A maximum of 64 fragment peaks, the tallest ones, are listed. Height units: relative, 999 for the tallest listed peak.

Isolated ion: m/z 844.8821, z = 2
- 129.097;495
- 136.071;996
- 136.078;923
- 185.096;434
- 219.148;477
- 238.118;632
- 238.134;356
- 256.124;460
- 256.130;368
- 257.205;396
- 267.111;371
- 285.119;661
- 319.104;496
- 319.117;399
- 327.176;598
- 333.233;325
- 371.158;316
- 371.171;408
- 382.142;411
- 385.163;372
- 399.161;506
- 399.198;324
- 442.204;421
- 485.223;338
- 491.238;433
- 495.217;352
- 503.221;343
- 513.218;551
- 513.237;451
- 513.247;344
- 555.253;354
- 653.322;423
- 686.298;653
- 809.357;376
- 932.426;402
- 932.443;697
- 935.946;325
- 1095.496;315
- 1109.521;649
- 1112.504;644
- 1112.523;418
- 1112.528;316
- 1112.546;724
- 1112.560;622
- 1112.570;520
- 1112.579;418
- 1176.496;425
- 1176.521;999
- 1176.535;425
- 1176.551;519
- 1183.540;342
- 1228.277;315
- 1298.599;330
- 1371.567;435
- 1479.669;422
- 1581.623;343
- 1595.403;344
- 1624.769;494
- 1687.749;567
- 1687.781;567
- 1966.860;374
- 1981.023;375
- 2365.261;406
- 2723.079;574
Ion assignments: b3-H2O at 238.118, b3 at 256.130, y2-H2O at 267.111, y2 at 285.119, b4 at 327.176, internal-PSAD at 371.158, y3-NH3 at 382.142, y3 at 399.161, b5 at 442.204, internal-PM[+15.9949]FV at 491.238, b6-H2O at 495.217, b6 at 513.237, y5 at 555.253, y6 at 686.298, y15 2+ at 809.357, y8 at 932.426, y10-CH4SO at 1112.523, y10 at 1176.521, y12-CH4SO at 1298.599
Best candidate: APSADAPM[+15.9949]FVMGVNHE (firm)
Mods: oxidation on M8; Chemical formula: C72H109N19O24S2; Error: +9.6 ppm; Share of listed intensity explained: 30%; Protein: Glyceraldehyde-3-phosphate dehydrogenase (GAPDH, P04406); Protein's organism: Homo sapiens; Order not shown by the fragments: P2-S3, P7-M8, F9-V10, G12-V13, H15-E16

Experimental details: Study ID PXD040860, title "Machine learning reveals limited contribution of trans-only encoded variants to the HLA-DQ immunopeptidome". In terms of species, the sample is from Homo sapiens. Sample conditions: run type: fraction series; strain: IHW09075; material: HLA-homozygous B lymphoblastoid cells; medium: RPMI with 15% fetal bovine serum and sodium pyruvate; extract: HLA-DQ-bound peptides (SPVL3 antibody affinity eluate); fraction: RP-HPLC fraction 22. Take into account that no protease digestion was applied to these peptides. The measurements were made on TripleTOF 5600.